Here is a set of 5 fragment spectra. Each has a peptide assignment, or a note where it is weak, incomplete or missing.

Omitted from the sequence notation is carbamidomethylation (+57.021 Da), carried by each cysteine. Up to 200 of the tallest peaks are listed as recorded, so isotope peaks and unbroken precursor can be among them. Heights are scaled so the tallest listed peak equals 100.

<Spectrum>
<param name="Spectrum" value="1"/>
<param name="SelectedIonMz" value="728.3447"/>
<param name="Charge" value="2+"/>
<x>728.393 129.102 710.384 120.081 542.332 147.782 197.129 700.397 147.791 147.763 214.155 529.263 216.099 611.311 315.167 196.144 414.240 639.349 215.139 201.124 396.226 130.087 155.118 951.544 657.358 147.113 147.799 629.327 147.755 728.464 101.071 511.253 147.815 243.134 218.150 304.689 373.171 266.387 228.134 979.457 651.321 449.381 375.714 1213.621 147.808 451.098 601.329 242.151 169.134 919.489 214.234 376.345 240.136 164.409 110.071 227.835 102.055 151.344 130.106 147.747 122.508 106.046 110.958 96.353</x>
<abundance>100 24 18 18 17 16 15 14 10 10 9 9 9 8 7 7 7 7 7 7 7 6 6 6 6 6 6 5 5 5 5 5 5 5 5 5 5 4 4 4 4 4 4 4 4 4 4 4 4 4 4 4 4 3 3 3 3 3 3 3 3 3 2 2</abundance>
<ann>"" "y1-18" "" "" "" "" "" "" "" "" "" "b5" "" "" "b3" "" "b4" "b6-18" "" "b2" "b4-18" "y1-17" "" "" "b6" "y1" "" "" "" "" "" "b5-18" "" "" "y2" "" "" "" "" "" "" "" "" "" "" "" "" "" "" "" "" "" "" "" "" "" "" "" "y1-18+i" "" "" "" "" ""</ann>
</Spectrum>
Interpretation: SLNVN[+0.9840]KS[+79.9663]N[+0.9840]WLAK
Confidence: 0.75
Could also be: SLNVN[+0.9840]KS[+79.9663]NWLAK picked at isotope +1 (prob. 0.20)
A deamidated peptide is hard to tell from a heavier isotope of the unmodified one.

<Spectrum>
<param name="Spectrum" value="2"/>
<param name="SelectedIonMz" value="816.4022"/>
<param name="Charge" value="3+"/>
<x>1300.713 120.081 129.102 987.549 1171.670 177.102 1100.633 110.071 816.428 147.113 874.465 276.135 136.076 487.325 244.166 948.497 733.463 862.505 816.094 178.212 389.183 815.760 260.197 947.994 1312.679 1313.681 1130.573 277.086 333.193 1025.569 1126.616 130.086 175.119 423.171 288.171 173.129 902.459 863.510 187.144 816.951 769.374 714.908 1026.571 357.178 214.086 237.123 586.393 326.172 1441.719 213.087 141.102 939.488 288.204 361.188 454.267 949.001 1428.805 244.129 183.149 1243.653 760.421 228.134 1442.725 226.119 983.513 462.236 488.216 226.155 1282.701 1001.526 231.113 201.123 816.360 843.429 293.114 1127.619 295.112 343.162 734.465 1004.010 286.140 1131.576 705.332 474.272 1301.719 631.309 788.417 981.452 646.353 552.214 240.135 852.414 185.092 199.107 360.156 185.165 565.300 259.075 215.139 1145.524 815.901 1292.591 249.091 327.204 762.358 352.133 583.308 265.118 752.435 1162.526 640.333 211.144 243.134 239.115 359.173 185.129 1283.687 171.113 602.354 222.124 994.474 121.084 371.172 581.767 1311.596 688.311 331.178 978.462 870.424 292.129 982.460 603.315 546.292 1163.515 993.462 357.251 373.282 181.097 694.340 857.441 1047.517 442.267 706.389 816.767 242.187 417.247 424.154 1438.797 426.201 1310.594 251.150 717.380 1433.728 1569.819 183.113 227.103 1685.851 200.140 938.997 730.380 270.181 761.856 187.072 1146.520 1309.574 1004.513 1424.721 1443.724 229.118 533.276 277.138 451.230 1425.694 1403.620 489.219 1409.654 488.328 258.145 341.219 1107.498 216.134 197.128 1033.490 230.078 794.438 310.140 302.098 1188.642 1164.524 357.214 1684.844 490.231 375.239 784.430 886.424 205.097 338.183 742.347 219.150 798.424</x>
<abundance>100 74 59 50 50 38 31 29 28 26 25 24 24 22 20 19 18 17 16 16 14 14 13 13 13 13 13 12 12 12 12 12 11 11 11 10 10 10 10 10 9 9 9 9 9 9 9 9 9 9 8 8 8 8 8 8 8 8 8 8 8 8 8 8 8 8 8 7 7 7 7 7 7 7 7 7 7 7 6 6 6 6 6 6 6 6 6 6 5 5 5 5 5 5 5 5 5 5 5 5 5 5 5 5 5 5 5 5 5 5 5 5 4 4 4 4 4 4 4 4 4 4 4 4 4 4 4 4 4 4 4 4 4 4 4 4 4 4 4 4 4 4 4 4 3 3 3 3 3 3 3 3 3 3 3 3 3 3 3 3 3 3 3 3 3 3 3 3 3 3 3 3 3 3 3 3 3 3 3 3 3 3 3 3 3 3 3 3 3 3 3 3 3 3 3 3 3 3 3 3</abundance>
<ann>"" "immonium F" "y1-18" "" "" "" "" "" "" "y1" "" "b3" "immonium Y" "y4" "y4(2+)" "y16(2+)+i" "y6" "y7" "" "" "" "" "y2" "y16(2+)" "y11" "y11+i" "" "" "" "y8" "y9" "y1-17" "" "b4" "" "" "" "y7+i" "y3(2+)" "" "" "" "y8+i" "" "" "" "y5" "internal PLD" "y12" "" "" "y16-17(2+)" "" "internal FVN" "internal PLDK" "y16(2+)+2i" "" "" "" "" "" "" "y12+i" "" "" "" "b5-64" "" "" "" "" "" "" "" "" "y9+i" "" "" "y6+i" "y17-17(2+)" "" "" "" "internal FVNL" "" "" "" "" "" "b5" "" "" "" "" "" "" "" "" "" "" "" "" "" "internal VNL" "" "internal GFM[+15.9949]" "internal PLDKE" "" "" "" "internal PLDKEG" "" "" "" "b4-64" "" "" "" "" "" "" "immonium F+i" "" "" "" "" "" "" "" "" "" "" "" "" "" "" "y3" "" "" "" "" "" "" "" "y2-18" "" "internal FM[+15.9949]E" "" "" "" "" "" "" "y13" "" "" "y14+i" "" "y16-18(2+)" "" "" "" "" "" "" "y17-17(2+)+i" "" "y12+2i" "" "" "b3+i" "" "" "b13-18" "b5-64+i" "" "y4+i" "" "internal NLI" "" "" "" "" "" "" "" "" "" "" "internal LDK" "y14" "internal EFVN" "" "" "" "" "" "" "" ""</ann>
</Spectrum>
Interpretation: AGFM[+15.9949]EPLDKEGETYEFVNLIK picked at isotope +1
Confidence: 0.99

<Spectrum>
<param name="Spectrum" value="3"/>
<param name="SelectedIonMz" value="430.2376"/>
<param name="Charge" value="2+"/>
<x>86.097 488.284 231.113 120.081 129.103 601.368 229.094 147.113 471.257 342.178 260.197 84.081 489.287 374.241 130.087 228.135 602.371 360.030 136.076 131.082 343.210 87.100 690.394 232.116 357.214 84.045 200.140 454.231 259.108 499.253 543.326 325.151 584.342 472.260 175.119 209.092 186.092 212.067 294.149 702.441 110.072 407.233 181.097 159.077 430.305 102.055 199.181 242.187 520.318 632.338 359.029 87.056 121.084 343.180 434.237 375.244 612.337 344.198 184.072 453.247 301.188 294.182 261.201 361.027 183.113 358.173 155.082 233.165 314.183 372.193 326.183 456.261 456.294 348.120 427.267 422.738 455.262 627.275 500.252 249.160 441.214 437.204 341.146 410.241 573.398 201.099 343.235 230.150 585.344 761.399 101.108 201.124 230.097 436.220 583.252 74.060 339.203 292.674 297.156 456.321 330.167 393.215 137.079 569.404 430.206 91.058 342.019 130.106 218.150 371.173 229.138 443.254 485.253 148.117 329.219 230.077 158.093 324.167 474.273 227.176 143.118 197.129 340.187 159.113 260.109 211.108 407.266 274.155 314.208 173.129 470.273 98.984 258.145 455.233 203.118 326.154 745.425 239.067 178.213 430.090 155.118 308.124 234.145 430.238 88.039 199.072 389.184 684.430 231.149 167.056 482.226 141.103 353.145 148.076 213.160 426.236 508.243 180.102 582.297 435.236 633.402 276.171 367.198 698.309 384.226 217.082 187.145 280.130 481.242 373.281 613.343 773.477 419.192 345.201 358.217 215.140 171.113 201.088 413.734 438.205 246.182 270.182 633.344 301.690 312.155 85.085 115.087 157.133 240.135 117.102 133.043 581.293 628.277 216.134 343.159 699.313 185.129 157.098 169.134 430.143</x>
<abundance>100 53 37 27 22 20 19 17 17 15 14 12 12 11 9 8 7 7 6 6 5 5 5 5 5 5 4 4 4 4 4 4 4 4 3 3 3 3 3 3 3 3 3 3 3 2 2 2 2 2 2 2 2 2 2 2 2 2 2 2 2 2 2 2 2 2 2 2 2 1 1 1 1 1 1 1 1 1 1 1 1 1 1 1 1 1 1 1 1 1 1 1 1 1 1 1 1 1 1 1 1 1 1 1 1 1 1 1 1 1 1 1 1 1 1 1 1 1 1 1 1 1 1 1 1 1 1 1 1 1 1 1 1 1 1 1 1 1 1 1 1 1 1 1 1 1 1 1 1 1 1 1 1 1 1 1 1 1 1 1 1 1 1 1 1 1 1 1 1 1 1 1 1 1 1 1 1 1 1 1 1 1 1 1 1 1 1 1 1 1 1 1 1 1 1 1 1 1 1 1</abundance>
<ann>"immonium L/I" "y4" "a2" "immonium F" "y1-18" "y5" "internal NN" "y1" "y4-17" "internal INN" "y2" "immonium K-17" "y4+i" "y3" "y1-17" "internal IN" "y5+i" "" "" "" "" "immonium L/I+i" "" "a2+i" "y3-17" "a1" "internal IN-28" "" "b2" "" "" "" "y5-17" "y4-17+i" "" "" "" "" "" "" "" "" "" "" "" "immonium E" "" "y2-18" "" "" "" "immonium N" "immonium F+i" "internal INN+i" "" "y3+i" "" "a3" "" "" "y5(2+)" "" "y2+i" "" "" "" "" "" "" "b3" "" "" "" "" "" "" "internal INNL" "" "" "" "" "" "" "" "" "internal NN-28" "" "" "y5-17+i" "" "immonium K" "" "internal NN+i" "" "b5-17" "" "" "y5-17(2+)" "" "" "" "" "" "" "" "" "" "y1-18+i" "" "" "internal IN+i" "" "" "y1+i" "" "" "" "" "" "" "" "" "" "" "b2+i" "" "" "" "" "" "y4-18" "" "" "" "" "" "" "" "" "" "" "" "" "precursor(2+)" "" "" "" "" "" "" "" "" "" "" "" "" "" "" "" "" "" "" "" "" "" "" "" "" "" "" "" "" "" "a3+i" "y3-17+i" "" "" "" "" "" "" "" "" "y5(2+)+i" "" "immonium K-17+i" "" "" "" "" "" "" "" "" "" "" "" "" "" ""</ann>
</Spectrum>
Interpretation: [-18.0106]-EFINNLK
Confidence: 0.99

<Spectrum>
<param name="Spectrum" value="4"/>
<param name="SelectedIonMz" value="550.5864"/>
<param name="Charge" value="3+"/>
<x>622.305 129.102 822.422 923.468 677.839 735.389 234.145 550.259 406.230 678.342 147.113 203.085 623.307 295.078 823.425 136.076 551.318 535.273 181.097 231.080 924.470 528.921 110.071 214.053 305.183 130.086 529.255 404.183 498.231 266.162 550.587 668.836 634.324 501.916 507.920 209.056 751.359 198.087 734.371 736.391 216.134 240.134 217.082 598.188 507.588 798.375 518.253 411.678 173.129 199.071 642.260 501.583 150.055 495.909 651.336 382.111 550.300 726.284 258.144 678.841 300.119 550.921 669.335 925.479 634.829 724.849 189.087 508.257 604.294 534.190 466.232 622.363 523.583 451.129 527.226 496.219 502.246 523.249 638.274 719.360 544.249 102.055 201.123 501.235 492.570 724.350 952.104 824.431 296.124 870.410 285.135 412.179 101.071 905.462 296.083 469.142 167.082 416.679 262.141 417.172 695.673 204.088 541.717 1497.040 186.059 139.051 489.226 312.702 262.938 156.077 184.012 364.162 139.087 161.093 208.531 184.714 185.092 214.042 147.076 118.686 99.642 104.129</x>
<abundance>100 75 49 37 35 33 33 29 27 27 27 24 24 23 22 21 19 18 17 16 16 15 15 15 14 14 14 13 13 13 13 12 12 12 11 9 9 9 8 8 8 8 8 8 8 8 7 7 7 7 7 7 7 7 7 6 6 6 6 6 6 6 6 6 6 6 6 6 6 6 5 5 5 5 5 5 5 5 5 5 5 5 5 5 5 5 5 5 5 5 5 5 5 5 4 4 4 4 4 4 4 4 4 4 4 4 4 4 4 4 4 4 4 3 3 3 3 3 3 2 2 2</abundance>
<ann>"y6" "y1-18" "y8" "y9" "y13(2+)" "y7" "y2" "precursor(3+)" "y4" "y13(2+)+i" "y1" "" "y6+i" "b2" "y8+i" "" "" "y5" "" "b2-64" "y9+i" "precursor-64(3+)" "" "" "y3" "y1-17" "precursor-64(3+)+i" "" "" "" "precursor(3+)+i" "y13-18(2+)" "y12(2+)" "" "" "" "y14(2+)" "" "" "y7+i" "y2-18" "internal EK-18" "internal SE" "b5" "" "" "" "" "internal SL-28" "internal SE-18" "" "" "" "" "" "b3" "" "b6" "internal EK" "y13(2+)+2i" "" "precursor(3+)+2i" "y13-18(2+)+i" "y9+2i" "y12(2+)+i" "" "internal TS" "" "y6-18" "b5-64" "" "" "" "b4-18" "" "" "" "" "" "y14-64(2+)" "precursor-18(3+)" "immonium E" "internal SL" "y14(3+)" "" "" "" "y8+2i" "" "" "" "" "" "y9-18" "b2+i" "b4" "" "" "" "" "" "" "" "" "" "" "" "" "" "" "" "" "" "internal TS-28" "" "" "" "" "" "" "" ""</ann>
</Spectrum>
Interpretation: M[+15.9949]M[+15.9949]SSEKTSLSETASK picked at isotope +1
Confidence: 0.99

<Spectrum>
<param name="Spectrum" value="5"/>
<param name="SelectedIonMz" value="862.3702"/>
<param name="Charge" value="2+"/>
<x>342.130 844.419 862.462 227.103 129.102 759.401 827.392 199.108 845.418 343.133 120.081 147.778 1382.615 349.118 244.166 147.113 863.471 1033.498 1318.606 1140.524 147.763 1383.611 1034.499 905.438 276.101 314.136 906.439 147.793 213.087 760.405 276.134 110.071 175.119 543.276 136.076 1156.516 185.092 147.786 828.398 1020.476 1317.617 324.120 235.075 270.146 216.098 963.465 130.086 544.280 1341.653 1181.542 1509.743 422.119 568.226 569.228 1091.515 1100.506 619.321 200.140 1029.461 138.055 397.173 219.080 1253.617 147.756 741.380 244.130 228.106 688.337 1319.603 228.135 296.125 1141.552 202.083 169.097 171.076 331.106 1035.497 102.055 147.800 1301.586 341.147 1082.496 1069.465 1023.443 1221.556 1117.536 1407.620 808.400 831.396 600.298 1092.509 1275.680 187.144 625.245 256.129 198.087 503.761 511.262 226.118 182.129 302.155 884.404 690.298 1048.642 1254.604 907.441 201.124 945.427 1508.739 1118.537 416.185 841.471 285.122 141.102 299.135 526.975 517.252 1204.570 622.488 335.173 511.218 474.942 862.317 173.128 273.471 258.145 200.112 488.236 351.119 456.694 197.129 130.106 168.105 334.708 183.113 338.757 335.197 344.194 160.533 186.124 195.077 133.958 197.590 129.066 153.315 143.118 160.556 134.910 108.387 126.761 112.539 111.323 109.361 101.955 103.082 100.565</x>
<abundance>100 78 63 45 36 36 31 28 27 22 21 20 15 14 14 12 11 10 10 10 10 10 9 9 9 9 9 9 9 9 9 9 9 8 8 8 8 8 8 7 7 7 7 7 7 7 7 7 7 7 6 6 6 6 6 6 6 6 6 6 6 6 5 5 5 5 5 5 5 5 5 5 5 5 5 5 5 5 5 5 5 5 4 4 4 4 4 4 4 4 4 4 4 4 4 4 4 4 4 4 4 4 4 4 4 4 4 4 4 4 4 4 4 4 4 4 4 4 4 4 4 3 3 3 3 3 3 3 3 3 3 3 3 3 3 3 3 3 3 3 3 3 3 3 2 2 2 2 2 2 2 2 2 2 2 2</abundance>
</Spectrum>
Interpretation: none found

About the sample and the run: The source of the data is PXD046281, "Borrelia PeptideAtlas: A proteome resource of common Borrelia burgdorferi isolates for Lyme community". The sample was taken from Borreliella burgdorferi.